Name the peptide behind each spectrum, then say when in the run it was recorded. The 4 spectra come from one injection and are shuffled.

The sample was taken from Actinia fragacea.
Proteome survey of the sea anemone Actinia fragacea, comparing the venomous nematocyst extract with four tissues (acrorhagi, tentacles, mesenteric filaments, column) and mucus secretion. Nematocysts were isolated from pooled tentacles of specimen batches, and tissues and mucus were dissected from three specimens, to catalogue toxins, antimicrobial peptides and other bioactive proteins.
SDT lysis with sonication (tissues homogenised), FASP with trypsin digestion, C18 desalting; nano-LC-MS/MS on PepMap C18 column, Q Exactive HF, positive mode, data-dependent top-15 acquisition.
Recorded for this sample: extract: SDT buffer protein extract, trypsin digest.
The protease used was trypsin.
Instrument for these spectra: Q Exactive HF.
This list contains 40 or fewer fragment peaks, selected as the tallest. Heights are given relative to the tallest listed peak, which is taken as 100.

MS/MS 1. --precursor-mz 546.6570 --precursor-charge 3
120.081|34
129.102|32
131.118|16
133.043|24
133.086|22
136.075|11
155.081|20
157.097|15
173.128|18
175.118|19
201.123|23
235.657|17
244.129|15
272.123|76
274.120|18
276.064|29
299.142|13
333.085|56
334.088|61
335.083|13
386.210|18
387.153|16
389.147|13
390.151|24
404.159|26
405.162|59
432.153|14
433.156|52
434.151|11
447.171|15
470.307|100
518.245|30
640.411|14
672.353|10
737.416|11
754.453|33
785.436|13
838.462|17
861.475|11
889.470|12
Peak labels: 175.118 y1, 470.307 y4, 235.657 y4(2+), 640.411 y6, 754.453 y7, 201.123 b2, 672.353 b6, 785.436 b7, 173.128 a2
Ranking:
* LSLDKDLVNGLPVVR, near certain, 99%
RT (min): 58.2

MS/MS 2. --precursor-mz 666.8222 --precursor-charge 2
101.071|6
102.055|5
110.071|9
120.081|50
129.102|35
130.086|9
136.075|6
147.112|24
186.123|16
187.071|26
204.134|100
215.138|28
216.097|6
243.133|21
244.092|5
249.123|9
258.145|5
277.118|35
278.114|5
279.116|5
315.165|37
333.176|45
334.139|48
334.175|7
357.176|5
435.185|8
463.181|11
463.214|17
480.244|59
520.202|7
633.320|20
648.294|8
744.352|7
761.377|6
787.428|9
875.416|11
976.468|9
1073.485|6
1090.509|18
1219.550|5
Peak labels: 147.112 y1, 463.214 y4, 633.320 y6, 761.377 y7, 875.416 y8, 976.468 y9, 1090.509 y10, 1219.550 y11, 243.133 b2, 357.176 b3, 129.102 y1-18, 130.086 y1-17, 744.352 y7-17, 1073.485 y10-17, 215.138 a2, 258.145 int GLS, 315.165 int LSN, 101.071 imm(Q), 102.055 imm(E)
Ranking:
* LENTNQGLSNDK, near certain, 99%
RT (min): 13.8

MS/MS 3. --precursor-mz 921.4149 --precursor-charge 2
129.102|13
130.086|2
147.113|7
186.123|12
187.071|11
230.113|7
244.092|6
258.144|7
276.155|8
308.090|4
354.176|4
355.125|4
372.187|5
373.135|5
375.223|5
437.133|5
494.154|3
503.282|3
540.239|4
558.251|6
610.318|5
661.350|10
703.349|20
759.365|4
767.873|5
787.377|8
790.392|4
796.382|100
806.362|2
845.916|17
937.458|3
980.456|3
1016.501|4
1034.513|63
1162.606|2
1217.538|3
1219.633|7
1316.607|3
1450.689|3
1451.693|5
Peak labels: 147.113 y1, 276.155 y2, 375.223 y3, 503.282 y4, 661.350 y6, 790.392 y7, 937.458 y8, 1034.513 y9, 1162.606 y10, 1219.633 y11, 610.318 y11(2+), 703.349 y13(2+), 767.873 y14(2+), 796.382 y15(2+), 845.916 y16(2+), 308.090 b3, 437.133 b4, 494.154 b5, 129.102 y1-18, 130.086 y1-17, 258.144 y2-18, 1016.501 y9-18, 759.365 y14-17(2+), 787.377 y15-18(2+), 186.123 int GK, 187.071 int GE, 230.113 int TQ, 244.092 int GEG, 372.187 int GEGK, 373.135 int GEGE
Ranking:
* C[Trioxidation]VGEGEGKPFEGTQVEK, very likely, 90%
RT (min): 30.0

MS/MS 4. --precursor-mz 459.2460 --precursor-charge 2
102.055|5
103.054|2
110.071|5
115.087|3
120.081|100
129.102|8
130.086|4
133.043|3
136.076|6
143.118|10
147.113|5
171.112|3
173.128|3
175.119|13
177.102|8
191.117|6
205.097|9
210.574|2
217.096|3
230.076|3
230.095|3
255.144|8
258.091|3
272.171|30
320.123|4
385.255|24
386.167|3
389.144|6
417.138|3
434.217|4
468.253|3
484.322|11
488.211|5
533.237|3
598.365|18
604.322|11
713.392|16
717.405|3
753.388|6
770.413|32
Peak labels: 175.119 y1, 272.171 y2, 385.255 y3, 484.322 y4, 598.365 y5, 713.392 y6, 770.413 y7, 205.097 b2, 320.123 b3, 533.237 b5, 255.144 y2-17, 753.388 y7-17, 417.138 b4-17, 177.102 a2, 230.076 int DN, 386.167 int GDNV, 120.081 imm(F)
Ranking:
* FGDNVIPR, near certain, 99%
RT (min): 33.3